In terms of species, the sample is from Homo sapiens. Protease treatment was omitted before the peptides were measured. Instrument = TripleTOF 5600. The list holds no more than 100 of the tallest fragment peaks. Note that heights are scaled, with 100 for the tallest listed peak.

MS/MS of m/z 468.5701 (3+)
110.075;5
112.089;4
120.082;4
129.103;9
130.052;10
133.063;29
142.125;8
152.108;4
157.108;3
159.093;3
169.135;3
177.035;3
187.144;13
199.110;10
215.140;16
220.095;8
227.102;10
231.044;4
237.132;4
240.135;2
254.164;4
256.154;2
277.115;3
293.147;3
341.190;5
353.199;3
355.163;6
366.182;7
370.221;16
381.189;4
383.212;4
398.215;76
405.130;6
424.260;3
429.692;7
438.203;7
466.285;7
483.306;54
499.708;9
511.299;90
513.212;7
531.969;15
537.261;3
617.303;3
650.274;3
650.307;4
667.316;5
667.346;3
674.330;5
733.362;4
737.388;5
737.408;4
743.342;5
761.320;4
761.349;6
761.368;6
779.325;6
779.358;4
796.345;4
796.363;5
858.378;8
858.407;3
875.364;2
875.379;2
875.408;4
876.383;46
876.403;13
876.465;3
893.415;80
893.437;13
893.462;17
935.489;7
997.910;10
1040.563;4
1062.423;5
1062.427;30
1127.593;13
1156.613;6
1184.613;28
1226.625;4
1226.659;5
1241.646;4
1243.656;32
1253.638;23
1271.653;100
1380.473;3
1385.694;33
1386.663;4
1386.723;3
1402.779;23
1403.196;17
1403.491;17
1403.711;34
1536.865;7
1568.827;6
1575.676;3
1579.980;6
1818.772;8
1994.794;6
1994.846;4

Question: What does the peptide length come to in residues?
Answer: The peptide has 13 residues.

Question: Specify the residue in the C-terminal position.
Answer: Residue: asparagine (N).

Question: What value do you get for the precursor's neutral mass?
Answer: A neutral mass of 1402.688 Da follows from (m/z − 1.00728) × 3.

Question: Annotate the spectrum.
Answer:
133.063 y1 +N
220.095 y2 +S
277.115 y3 +G
667.316 y6 +RFS
796.363 y7 +E
893.415 y8 +P
254.164 b2 +RP
341.190 b3 +S
398.215 b4 +G
511.299 b5 +I
256.154 b5++
737.388 b7 +PE
1040.563 b9 +RF
1127.593 b10 +S
1184.613 b11 +G
1271.653 b12 +S
779.325 y7-NH3
875.408 y8-H2O
876.383 y8-NH3
438.203 y8-H2O++
237.132 b2-NH3
381.189 b4-NH3
876.465 b8-NH3
1253.638 b12-H2O
370.221 a4
483.306 a5
1156.613 a11
1243.656 a12
1403.711 precursor
199.110 int PE-CO
227.102 int PE
617.303 int PERFS
674.330 int PERFSG
112.089 R-NH3 immonium
120.082 F immonium

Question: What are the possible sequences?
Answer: RPSGIPERFSGSN, very high, 99%

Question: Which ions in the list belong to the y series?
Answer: y1, y2, y3, y6, y7 and y8.

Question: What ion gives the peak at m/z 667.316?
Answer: m/z 667.316: y6, the last 6 residues (RFSGSN), charge 1+.